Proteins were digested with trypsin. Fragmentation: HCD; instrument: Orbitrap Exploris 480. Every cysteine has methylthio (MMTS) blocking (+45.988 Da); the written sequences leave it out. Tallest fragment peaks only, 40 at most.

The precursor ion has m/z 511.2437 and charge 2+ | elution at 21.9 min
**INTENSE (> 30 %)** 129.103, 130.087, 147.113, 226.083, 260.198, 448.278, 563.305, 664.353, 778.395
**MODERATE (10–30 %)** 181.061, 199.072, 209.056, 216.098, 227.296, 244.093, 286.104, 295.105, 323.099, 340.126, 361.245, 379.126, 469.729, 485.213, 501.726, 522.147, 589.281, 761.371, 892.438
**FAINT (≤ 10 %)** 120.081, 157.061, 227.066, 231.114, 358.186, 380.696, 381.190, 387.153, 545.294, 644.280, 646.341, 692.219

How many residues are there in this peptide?
Number of residues: 9.

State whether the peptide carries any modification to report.
Negative.

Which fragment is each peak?
147.113,y1 +K
260.198,y2 +I
361.245,y3 +T
448.278,y4 +S
563.305,y5 +D
664.353,y6 +T
778.395,y7 +N
892.438,y8 +N
244.093,b2 +EN
129.103,y1-H2O
130.087,y1-NH3
545.294,y5-H2O
646.341,y6-H2O
761.371,y7-NH3
380.696,y7-H2O^2+
381.190,y7-NH3^2+
226.083,b2-H2O
227.066,b2-NH3
340.126,b3-H2O
216.098,a2

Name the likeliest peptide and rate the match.
ENNTDSTIK
Estimated probability: 99%

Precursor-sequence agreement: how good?
With a calculated m/z of 511.2435, the error comes to +0.5 ppm.

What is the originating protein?
Lipoamide acyltransferase component of branched-chain alpha-keto acid dehydrogenase complex, mitochondrial (BCE2, Q9M7Z1), residues 297 to 305; number of other genes with the same peptide: 2.

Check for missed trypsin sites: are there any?
No missed sites.

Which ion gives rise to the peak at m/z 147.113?
It is y1 at m/z 147.113: the last residue (K), charge 1+.